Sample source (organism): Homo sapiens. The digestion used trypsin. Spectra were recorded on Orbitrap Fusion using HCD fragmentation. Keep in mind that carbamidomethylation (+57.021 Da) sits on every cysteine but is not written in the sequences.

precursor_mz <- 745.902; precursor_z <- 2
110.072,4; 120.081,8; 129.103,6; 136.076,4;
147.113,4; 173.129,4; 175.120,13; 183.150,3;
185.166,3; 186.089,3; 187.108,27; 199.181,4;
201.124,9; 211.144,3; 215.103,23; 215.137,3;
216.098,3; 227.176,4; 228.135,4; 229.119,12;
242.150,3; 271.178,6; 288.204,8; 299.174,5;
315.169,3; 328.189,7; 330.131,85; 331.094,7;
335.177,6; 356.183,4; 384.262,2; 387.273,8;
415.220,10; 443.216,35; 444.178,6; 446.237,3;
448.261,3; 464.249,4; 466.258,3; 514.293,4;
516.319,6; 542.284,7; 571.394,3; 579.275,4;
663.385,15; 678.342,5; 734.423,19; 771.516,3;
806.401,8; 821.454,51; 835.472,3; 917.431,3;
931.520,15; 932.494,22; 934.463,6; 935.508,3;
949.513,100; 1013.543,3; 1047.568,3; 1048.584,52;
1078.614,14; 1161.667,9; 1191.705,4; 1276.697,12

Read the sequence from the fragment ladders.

The neutral mass is 1489.789 Da for the 2+ precursor at m/z 745.902.

y series, C-terminal end first, starting from the mass of water plus a proton (19.018):
y1 175.120: +156.102 = R
y2 288.204: +113.084 = L/I
y3 387.273: +99.069 = V
y4 516.319: +129.046 = E
y5 663.385: +147.066 = F
y6 734.423: +71.038 = A
y7 821.454: +87.031 = S
y8 949.513: +128.059 = Q
y9 1048.584: +99.071 = V
y10 1161.667: +113.083 = L/I
y11 1276.697: +115.030 = D
Subtracting the last y ion from MH+: 214.10 = a gap, perhaps D + V

b ions: N-terminus first, starting mass one proton (1.007):
b2 215.103: +214.096 = a gap, perhaps D + V
b3 330.131: +115.028 = D
b4 443.216: +113.085 = L/I
b5 542.284: +99.068 = V

Together the steps give <gap 214.096>DLVQSAFEVLR, with each open stretch written as its mass. L = Leu or Ile.

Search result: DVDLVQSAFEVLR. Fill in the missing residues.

214.096 Da is DV, whose residues add up to 214.095.
The peptide's calculated mass is 1489.778 Da.

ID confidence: very high
Labelled peaks:
- y8, 949.513
- b3, 330.131
- y9, 1048.584
- y7, 821.454
- b4, 443.216
- a2, 187.108
- b2, 215.103
- y8-NH3, 932.494
- y6, 734.423
- y5, 663.385
- y1, 175.120
- y11, 1276.697
- int. DL, 229.119
- a4, 415.220
- int. DL-CO, 201.124
- y10, 1161.667
- y2, 288.204
- Imm-F, 120.081
- y3, 387.273
- b5, 542.284
- int. VDL, 328.189
- y4, 516.319
- y2-NH3, 271.178
- a5, 514.293
- int. VQ, 228.135
- y8-H2O(2+), 466.258
- int. VQS, 315.169
- int. QS, 216.098